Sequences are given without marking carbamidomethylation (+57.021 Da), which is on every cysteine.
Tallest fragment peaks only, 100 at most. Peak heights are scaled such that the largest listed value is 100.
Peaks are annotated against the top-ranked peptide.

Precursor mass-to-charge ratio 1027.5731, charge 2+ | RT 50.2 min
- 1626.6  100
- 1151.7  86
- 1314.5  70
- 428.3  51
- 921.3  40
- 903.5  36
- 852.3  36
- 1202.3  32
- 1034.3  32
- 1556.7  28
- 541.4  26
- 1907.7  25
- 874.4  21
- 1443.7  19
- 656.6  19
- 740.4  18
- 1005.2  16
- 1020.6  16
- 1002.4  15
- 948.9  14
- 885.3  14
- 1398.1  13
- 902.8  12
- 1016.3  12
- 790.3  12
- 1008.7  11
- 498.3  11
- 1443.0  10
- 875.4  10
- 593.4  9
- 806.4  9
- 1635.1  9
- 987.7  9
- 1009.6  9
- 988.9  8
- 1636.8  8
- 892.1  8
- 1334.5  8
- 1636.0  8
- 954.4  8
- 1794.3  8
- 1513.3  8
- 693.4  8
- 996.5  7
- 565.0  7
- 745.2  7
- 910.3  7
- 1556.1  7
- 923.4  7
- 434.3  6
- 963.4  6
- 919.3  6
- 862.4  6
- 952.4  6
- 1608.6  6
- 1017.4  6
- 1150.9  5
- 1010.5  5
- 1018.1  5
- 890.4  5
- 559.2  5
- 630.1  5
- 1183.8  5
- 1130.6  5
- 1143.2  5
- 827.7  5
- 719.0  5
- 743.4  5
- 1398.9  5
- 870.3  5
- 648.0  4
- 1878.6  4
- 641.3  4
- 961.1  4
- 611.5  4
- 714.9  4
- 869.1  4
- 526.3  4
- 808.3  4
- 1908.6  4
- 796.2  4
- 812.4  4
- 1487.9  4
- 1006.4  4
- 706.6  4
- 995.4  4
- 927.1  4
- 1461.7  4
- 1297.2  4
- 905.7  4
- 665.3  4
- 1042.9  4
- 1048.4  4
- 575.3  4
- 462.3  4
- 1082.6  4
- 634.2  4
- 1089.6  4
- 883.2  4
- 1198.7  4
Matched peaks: b15 1626.6; y11 1151.7; y12 1314.5; y4 428.3; b8 903.5; y8 852.3; b11 1202.3; b9 1034.3; y14 1556.7; y5 541.4; y13 1443.7; y6 656.6; b7 740.4; y10 1020.6; y10-H2O 1002.4; b8-H2O 885.3; b9-H2O 1016.3; b5 498.3; b6-H2O 593.4; y9 923.4; b9-H2O isotope 1017.4; b6 611.5; y9^2+ 462.3
Best candidate: LLDGVIEYMPAPVDIPAIK, probability 0.99
PTMs: none
Molecular formula: C96H156N20O27S
Theoretical neutral mass: 2053.1170 Da
Backbone bonds with an ion: 10 of 18
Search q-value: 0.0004
Species: Anaerotignum neopropionicum
Observed mass: 2053.132 Da
Stretches of unproven order: L1-V5, P12-V13, P16-K19

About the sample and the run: Organisms in this study: Acetobacterium wieringae and Anaerotignum neopropionicum DSM 3847. Sample conditions: strain: Acetobacterium wieringae strain JM + Anaerotignum neopropionicum DSM 3847; material: cell pellet; treatment: carbon monoxide with 20 mM acetate; medium: basal medium with 1 mM formate, 0.1 g/L yeast extract, 20 mM acetate, CO/N2/CO2 (50:30:20) headspace; time: day 15; extract: SDS lysate, in-gel trypsin digest; fraction: gel slice 1. Enzyme: trypsin. Mass spectrometer LTQ Orbitrap, fragmentation CID. Expect fragment mass errors of up to 0.5 m/z.